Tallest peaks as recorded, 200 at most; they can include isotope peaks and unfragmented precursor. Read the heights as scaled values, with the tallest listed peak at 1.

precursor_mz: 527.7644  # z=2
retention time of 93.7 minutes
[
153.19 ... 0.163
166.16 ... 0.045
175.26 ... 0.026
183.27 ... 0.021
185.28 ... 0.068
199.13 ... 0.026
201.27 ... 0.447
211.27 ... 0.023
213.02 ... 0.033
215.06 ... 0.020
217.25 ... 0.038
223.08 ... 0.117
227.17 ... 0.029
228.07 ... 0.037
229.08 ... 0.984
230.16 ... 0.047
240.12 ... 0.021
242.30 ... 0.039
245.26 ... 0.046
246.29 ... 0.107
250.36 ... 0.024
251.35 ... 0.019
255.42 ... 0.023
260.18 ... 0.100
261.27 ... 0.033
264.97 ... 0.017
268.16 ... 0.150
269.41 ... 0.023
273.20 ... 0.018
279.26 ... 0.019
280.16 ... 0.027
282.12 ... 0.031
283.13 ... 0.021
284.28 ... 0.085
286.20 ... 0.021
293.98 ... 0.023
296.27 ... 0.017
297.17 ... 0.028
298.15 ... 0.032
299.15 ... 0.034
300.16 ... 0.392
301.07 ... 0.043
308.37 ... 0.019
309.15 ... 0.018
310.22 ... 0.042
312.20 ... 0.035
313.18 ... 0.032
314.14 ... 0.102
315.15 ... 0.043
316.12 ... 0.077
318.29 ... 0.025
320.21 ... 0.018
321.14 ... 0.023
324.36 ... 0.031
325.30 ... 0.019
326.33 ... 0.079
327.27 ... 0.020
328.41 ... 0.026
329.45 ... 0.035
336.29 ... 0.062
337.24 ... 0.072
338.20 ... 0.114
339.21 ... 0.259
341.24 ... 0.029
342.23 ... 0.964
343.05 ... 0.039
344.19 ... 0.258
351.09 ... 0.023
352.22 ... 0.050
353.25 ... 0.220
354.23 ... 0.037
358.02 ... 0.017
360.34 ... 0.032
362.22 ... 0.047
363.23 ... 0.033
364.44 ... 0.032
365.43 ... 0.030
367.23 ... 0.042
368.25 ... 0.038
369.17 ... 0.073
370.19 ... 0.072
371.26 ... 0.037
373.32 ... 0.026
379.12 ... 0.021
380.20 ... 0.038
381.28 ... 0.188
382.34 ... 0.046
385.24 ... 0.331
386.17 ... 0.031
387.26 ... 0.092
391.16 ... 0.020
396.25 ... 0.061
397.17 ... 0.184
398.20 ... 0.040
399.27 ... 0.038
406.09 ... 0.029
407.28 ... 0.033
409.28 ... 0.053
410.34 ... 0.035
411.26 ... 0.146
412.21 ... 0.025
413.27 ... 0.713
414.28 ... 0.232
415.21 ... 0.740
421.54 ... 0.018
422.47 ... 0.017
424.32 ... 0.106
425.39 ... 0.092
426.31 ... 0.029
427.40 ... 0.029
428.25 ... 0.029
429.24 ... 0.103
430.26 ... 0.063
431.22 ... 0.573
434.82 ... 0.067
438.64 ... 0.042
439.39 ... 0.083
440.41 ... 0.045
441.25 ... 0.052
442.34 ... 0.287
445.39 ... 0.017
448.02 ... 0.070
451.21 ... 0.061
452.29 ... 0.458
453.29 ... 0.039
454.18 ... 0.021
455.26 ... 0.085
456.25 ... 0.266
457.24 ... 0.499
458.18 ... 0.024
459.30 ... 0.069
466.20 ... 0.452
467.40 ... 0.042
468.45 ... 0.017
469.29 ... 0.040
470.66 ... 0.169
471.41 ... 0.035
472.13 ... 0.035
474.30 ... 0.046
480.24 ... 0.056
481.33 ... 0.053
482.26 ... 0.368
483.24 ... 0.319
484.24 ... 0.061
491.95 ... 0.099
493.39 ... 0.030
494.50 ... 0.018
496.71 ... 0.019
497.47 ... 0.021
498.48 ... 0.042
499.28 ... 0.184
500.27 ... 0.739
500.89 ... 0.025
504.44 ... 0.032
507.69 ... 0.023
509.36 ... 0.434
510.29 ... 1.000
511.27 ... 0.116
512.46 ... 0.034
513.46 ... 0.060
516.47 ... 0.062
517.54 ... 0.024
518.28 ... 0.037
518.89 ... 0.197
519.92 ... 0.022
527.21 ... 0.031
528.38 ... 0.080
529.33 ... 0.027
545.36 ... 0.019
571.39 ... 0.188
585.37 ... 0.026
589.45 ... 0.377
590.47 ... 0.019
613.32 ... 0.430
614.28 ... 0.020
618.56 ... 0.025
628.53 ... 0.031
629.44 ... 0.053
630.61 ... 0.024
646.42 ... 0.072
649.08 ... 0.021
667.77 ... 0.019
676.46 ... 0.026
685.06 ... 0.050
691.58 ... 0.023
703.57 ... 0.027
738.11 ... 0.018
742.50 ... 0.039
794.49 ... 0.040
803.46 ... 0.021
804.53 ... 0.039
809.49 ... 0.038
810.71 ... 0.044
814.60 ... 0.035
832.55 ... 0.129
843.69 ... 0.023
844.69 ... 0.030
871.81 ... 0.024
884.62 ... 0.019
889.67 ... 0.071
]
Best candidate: LGTGLFGGEGF (confidence 80%)
Fragment matches: b2-H2O 153.19 | y1 166.16 | y2 223.08 | y3 352.22 | y4 409.28 | b5-H2O 424.32 | b5 442.34 | y5 466.20 | y5 iso1 467.40 | precursor-H2O²⁺ 518.89 | b6-H2O 571.39 | b6 589.45 | b6 iso1 590.47 | y6 613.32 | y6 iso1 614.28 | b7 646.42 | b9 832.55

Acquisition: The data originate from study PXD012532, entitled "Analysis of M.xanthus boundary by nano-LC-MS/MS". Sample origin: Myxococcus xanthus DK 1622. Experimental condition: strain: DK1622; material: colony cells from interaction zone; medium: CTT agar (1.5%); pairing: wild type with wild type (non-boundary); genotype: wild type. The proteins underwent trypsin digestion. MS/MS on LTQ Orbitrap Velos, fragmentation by CID. Fragments were measured at unit resolution, so match them within 0.5 m/z.